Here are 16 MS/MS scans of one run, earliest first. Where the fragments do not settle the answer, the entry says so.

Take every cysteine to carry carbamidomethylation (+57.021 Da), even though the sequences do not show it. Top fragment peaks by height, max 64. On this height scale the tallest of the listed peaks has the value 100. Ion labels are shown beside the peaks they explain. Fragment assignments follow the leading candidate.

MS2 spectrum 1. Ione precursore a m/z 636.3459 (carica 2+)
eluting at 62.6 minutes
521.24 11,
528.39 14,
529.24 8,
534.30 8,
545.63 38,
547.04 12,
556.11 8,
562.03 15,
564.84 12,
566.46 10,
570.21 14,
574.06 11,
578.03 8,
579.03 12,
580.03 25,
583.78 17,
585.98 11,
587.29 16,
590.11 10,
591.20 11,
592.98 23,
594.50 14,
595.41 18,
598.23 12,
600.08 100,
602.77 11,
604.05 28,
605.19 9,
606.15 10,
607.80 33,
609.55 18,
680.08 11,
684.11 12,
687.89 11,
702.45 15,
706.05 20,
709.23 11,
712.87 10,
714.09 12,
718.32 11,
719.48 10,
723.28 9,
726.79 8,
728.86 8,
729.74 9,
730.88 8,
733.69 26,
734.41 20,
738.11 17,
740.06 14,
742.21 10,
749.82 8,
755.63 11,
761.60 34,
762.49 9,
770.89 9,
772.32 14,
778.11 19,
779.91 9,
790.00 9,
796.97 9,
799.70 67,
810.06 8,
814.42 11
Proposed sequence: unassigned

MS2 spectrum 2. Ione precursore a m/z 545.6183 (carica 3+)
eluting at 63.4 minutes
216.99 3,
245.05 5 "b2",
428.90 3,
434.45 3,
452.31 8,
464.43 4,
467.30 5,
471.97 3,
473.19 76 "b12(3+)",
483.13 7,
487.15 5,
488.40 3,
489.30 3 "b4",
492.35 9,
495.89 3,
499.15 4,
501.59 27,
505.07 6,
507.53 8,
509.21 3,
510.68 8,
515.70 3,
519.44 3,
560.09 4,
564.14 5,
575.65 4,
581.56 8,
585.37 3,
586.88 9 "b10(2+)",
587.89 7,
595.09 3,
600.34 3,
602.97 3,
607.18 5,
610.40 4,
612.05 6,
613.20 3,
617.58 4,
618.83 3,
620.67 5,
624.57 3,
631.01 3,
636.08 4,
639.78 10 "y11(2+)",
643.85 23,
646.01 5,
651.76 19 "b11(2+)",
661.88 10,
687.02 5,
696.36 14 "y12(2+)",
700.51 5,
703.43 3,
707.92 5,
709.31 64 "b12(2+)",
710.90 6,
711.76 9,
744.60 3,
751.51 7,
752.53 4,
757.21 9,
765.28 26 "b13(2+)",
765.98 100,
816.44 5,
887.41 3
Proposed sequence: DELMKKLARSEDIS - confident
Monoisotopic mass: 1633.8345 Da
Precursor error: -0.9 ppm
Matched intensity: 37%
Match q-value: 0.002
Stretches of unproven order: D1-E2, K5-S10

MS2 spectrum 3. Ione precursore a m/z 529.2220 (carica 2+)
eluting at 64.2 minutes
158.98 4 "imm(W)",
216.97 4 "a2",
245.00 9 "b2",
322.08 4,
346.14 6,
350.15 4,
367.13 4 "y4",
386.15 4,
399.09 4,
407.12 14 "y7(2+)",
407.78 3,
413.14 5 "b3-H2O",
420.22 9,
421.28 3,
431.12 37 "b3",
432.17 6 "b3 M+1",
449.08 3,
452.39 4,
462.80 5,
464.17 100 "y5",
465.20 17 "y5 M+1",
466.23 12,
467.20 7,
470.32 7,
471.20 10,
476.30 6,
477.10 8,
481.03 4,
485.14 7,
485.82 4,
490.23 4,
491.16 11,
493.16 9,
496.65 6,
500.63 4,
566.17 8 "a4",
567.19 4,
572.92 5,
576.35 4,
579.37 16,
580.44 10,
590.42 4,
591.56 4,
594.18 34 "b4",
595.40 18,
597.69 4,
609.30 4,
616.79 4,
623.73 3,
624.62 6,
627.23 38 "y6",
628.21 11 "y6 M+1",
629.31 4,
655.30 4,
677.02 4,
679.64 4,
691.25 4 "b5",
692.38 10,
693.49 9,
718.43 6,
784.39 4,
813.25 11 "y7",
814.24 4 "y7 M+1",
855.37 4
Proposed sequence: DEWYPPGHG - probable
Monoisotopic mass: 1056.4301 Da
Precursor error: -0.6 ppm
Matched intensity: 52%
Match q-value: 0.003
Stretches of unproven order: D1-E2, P6-G9

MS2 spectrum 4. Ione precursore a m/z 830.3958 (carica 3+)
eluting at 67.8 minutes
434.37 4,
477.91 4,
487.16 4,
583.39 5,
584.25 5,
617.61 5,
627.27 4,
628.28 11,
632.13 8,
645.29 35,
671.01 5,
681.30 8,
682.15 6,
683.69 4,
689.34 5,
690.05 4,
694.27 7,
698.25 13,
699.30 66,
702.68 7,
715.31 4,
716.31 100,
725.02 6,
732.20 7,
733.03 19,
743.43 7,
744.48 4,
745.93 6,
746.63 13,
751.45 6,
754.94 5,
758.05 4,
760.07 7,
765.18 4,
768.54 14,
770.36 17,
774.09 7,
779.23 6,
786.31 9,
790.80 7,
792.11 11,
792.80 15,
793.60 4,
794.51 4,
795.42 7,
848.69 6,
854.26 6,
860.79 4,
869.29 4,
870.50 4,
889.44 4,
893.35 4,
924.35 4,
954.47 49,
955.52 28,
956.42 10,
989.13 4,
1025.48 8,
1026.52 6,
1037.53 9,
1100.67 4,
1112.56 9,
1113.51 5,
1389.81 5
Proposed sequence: unassigned

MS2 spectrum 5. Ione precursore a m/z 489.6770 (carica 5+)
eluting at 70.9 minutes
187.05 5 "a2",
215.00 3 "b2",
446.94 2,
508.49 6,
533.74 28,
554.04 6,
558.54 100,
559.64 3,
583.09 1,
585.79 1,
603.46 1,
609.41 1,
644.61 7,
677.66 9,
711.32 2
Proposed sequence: DVWNAQLGYAIALSAAVLLAVAKS - possible

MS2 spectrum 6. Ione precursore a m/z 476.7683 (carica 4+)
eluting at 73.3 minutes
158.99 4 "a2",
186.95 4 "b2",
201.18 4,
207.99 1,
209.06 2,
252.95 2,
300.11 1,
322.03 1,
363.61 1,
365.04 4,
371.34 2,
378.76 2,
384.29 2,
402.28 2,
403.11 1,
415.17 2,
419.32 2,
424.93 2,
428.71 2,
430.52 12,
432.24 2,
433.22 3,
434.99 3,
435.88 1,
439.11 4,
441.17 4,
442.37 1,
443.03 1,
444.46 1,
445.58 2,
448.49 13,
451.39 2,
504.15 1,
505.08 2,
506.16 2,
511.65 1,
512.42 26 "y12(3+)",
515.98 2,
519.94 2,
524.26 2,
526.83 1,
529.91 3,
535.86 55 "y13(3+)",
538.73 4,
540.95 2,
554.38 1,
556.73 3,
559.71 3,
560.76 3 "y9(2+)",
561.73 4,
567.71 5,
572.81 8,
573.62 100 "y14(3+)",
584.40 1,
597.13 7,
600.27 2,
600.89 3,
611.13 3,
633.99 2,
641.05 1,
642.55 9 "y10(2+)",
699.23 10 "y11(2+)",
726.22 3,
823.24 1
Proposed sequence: DALAHIYNLRKSSFLR - probable
Monoisotopic mass: 1903.0428 Da
Precursor error: +0.7 ppm
Matched intensity: 58%
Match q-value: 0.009
Stretches of unproven order: D1-A2, N8-R16

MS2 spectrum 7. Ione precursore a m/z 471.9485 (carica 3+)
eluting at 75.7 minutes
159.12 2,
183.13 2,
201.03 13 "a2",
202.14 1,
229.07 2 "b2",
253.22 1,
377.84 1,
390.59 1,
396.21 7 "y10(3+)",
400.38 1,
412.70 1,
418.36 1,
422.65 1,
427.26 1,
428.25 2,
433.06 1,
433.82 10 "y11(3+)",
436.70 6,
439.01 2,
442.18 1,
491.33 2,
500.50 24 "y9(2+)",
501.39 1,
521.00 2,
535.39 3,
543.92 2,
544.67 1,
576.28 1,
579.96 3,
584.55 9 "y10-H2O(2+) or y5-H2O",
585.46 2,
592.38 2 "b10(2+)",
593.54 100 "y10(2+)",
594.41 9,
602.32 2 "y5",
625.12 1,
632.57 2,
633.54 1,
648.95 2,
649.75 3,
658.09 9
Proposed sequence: DLWGRALSRKLV - probable
Monoisotopic mass: 1412.8252 Da
Precursor error: -1.1 ppm
Matched intensity: 70%
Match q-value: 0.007
Stretches of unproven order: G4-L7, S8-K10, L11-V12

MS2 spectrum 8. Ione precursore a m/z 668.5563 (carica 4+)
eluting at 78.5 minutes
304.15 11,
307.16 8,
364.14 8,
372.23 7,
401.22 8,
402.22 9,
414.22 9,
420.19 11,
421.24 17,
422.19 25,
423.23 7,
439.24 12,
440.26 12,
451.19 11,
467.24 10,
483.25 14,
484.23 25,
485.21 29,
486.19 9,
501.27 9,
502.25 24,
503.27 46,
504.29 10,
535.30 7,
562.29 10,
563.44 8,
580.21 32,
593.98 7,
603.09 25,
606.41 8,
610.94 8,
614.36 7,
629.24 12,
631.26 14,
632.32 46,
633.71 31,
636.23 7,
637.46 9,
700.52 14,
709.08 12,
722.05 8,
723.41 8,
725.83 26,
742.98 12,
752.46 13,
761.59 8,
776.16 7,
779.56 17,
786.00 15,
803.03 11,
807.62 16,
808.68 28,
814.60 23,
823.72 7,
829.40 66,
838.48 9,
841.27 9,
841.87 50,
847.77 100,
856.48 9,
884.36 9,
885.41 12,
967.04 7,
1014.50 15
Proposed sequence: no confident match

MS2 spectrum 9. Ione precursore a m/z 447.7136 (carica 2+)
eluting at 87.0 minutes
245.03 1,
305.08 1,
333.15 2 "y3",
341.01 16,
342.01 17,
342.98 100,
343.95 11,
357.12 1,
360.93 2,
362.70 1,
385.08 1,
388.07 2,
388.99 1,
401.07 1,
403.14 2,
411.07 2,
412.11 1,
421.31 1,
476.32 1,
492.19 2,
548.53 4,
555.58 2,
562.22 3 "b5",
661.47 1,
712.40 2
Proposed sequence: DEFGIVSQ - unlikely

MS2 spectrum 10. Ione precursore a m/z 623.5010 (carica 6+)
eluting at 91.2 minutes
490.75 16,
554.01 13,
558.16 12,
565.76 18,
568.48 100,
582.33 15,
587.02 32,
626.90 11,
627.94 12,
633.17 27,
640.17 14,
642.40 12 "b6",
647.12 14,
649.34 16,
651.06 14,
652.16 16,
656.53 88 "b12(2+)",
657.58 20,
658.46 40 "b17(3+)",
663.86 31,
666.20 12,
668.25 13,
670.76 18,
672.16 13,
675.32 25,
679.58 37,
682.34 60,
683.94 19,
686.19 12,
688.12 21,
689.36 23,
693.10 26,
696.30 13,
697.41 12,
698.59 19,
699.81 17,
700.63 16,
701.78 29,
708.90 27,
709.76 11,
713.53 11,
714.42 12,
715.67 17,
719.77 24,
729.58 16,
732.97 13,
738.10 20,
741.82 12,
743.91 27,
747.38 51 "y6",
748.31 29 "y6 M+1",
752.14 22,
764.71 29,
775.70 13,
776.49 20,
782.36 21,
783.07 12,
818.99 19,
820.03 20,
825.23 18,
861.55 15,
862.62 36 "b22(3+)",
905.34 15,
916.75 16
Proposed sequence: DTDGPRLLRGTEIRLFMKEDQLQYLEEKTIK - likely

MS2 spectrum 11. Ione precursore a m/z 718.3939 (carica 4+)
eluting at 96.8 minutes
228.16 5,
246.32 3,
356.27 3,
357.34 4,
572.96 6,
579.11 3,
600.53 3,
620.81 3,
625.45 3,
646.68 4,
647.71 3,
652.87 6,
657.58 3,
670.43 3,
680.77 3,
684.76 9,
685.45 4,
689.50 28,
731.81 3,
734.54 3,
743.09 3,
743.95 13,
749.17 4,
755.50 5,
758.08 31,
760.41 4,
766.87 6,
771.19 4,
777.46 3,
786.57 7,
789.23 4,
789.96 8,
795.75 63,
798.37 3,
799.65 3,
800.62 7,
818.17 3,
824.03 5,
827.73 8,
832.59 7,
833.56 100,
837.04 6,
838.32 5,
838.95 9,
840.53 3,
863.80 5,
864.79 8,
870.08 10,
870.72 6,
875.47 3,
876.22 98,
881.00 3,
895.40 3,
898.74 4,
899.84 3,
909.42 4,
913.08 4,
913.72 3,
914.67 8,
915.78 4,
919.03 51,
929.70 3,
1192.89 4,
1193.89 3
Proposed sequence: none found

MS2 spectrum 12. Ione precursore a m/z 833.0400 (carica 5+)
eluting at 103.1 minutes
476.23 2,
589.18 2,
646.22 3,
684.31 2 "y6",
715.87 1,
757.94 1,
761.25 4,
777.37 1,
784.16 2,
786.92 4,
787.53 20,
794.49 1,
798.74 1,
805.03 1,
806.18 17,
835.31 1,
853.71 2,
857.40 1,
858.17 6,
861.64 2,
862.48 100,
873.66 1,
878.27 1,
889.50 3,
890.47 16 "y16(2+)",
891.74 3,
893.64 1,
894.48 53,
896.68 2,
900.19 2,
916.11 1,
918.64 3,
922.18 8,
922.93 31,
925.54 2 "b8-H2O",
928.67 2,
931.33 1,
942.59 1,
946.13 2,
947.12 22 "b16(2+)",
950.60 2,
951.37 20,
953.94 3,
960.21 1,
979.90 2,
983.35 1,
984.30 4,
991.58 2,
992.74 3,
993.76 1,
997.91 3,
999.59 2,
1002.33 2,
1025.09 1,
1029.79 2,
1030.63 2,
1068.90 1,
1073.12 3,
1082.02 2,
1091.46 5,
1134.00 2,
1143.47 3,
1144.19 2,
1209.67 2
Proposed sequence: DDMNLKPELLRGIYAYGFERPSAIQQRAIMPILGER - probable
Monoisotopic mass: 4160.1663 Da
Precursor error: -0.6 ppm
Matched intensity: 11%
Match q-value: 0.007
Stretches of unproven order: D1-Y16, G17-R20, P21-M30, P31-R36

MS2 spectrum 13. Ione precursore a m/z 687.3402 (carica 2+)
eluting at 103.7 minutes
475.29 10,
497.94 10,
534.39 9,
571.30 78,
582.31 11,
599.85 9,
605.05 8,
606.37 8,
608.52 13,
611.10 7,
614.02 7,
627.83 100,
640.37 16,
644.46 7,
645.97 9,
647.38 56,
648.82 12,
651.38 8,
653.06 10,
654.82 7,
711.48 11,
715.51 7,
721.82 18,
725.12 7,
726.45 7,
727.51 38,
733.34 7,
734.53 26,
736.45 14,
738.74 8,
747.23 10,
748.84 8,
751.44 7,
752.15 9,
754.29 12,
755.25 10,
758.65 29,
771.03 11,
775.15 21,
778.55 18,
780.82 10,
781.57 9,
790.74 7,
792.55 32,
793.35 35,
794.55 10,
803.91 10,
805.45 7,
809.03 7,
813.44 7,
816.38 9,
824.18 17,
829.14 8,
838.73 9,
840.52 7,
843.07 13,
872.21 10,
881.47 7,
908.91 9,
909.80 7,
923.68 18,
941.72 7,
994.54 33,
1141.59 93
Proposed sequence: unassigned

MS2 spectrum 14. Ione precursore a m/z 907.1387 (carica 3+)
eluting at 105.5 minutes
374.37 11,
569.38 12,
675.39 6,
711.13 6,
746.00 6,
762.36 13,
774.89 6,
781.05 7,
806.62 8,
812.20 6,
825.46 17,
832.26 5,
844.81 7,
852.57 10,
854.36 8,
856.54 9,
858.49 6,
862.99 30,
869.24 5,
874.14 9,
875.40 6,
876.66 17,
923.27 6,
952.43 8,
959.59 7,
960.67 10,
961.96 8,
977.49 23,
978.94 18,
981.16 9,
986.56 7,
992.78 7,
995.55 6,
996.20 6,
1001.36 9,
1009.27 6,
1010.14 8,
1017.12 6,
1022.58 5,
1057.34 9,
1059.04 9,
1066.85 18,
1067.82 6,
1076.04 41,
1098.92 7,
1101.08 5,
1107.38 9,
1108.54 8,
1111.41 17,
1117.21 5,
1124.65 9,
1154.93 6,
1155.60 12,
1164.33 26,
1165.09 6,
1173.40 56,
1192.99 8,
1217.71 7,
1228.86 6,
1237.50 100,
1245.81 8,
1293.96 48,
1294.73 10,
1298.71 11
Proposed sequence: unidentified

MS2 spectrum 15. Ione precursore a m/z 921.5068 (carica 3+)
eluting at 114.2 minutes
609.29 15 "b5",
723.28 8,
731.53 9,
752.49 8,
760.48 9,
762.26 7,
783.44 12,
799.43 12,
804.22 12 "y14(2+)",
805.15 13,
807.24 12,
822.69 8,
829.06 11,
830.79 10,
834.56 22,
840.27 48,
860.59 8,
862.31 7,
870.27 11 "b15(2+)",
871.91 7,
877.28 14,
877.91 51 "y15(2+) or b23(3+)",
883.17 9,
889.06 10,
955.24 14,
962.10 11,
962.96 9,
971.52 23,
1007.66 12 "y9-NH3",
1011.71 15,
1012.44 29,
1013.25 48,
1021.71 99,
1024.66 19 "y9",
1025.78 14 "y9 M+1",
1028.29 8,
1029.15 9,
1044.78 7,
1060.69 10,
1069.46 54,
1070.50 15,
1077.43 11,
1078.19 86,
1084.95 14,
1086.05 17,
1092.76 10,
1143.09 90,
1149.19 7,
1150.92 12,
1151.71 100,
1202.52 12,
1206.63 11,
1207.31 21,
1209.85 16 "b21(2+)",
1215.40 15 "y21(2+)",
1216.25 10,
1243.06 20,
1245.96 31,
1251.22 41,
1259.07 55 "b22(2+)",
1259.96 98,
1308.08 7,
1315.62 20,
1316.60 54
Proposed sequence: DFAQFLTEGFKARNLPIRIEAVIN - probable
Monoisotopic mass: 2761.4915 Da
Precursor error: +2.5 ppm
Matched intensity: 15%
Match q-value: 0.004
Stretches of unproven order: D1-A3, Q4-F5, L6-F10, K11-L15, P16-A21, I23-N24

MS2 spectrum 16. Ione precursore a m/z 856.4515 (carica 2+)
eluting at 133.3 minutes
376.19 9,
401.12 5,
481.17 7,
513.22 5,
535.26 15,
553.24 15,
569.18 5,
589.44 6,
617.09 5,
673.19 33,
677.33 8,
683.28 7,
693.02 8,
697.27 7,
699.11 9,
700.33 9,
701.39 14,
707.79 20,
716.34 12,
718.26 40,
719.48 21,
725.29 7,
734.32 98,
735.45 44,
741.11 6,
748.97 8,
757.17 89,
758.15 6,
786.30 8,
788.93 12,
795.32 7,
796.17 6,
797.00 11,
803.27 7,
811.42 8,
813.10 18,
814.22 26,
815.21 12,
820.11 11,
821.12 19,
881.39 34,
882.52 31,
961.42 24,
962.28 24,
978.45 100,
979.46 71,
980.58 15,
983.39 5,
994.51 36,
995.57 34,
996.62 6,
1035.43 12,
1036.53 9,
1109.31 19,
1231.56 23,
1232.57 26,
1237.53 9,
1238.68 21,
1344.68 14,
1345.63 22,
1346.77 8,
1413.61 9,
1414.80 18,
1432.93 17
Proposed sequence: unassigned

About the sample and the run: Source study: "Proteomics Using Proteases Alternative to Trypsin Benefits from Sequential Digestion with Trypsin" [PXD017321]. The biological material was derived from Schizosaccharomyces pombe OY26. Sample details: strain: oy26; material: whole cell lysate; extract: in-gel digest with AspN. The proteins underwent Asp-N digestion. These are CID spectra acquired on LTQ Orbitrap Elite. MS2 resolution: low (0.5 m/z tolerance).